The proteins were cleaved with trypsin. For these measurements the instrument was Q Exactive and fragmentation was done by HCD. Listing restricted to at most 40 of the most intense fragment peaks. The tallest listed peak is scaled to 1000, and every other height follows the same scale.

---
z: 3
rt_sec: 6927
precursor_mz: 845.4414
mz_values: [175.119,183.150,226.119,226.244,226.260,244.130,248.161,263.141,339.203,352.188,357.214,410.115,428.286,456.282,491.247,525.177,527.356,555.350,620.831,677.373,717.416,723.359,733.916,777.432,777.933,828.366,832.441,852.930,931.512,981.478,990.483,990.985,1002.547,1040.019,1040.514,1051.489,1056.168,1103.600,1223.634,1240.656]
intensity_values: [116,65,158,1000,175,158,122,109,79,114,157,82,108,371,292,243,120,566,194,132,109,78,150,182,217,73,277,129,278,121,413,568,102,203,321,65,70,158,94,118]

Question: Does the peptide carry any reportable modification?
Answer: Yes. Mods: trioxidation on C9.

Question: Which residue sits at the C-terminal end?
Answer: The residue is lysine (K).

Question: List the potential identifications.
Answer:
  DKLVVSTSC[Trioxidation]SLLHTAVDLINETK - 0.90

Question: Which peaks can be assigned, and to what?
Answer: b2-18 at 226.119, b2 at 244.130, y2 at 248.161, b3-18 at 339.203, b3 at 357.214, a4 at 428.286, b4 at 456.282, y4 at 491.247, a5 at 527.356, b5 at 555.350, y11^2 at 620.831, y12^2 at 677.373, y6 at 717.416, y13^2 at 733.916, y14^2 at 777.432, y14^2 M+1 at 777.933, y7 at 832.441, y15^2 at 852.930, y8 at 931.512, y18-18^2 at 981.478, y18^2 at 990.483, y18^2 M+1 at 990.985, y9 at 1002.547, y19^2 at 1040.019, y19^2 M+1 at 1040.514, y10 at 1103.600, y11-17 at 1223.634, y11 at 1240.656